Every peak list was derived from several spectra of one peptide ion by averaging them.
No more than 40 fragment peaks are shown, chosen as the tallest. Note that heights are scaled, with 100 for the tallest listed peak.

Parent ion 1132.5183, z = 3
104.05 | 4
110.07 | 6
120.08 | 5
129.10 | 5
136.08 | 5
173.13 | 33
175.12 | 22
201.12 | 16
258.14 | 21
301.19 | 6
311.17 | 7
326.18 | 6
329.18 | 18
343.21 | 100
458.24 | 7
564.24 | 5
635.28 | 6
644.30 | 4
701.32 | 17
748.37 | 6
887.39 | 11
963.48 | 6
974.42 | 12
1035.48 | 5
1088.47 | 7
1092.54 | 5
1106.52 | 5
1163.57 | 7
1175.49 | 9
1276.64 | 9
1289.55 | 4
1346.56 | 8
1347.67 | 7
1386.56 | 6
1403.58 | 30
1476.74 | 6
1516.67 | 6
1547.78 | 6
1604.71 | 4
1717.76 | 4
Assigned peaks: 175.12 (y1 +R) | 343.21 (y3 +PA) | 458.24 (y4 +D) | 644.30 (y6 +GE) | 701.32 (y7 +G) | 887.39 (y9 +GE) | 974.42 (y10 +S) | 1088.47 (y11 +N) | 1175.49 (y12 +S) | 1289.55 (y13 +N) | 1346.56 (y14 +G) | 1403.58 (y15 +G) | 1516.67 (y16 +I) | 1717.76 (y18 +NS) | 201.12 (b2 +SI) | 258.14 (b3 +G) | 329.18 (b4 +A) | 963.48 (b10) | 1092.54 (b11 +E) | 1163.57 (b12 +A) | 1276.64 (b13 +L) | 1476.74 (b15 +AE) | 1547.78 (b16 +A) | 326.18 (y3-NH3) | 1386.56 (y15-NH3) | 311.17 (b4-H2O) | 173.13 (a2) | 301.19 (a4) | 564.24 (internal-PEAHE) | 635.28 (internal-PEAHEA) | 104.05 (imm M) | 110.07 (imm H)
ID: SIGALSPEAHEALAEAMNSIGGNSNSGEGGEDPAR
Estimated confidence: 0.99
PTMs: none
Molecular formula: C137H219N43O56S
Calculated monoisotopic mass: 3394.5332 Da
Explained intensity: 91%
Cleavages seen: 23 of 34
From protein: Glutamate synthase [NADPH] large chain (gltB, P09831)
Taxon: Escherichia coli
Stretches of unproven order: S1-I2, L5-H10, A14-E15, N18-S19, G27-E28, G30-E31, P33-A34

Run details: Taxon: Escherichia coli. Method used for fragmentation: HCD.